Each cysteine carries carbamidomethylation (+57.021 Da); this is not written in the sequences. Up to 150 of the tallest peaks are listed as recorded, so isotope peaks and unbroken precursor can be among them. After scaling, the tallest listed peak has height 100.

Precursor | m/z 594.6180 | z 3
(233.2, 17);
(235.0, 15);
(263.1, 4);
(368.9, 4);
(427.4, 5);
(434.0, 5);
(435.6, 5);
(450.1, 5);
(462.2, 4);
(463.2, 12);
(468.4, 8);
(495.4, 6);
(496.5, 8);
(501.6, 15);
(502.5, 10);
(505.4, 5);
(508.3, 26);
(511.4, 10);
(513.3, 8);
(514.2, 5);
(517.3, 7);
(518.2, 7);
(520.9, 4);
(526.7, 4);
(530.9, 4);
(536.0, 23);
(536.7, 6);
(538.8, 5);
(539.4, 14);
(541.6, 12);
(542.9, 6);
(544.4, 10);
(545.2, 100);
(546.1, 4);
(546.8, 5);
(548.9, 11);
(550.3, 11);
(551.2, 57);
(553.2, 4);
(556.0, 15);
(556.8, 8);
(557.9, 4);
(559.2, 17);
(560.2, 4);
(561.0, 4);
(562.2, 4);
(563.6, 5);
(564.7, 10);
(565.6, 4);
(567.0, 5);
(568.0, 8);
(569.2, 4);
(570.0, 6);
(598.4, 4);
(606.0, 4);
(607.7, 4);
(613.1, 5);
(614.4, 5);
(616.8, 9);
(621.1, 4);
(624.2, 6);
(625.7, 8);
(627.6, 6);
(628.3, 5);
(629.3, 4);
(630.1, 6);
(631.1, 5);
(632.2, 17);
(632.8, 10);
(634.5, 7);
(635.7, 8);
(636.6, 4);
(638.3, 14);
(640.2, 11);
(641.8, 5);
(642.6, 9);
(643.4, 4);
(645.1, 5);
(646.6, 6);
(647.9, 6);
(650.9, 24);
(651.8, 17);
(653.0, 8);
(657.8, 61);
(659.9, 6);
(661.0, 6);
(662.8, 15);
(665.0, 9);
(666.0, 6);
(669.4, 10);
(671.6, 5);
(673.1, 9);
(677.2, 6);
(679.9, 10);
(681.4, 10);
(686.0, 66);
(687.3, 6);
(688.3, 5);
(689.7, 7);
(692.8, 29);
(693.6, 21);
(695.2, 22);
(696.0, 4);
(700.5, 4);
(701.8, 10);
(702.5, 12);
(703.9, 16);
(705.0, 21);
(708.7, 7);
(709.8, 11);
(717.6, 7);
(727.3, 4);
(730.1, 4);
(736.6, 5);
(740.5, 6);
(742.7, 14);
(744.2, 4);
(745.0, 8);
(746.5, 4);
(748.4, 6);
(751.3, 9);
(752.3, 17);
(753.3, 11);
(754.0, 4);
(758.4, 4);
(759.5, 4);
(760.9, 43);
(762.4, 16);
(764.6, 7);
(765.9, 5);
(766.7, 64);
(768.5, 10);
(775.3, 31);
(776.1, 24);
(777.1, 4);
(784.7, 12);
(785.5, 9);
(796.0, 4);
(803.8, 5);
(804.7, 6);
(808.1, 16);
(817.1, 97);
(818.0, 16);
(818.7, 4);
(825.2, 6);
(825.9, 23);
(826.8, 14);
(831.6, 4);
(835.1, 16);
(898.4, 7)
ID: DFLHTFHHEHTFTI
Estimated confidence: very high, 99%
Modifications: none
Theoretical neutral mass: 1780.8322 Da
Precursor mass error: +0.0 ppm
Precursor neutral mass: 1780.832 Da
Order not shown by the fragments: D1-F2, T5-F6, H8-T11
Ion assignments: 233.2 y2+, 263.1 b2+, 511.4 y8++, 513.3 b4+, 551.2 b13+++, 701.8 b11++, 703.9 y11++, 766.7 b12-H2O++, 775.3 b12++, 817.1 b13-H2O++, 825.9 b13++, 898.4 b7+

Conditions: The biological source of the sample is Schizosaccharomyces pombe OY26. The study compares proteases alternative to trypsin (elastase, AspN, GluC, chymotrypsin, proteinase K), alone or in sequential digestion with trypsin, for protein identification and sequence coverage in fission yeast whole cell lysates. The runs deposited here are replicate digests of one lysate with AspN or GluC. The sample: strain: oy26; material: whole cell lysate; extract: in-gel digest with AspN. Enzyme: Asp-N. Fragment spectra were generated by CID and measured on LTQ Orbitrap Elite. Fragment tolerance: 0.5 m/z.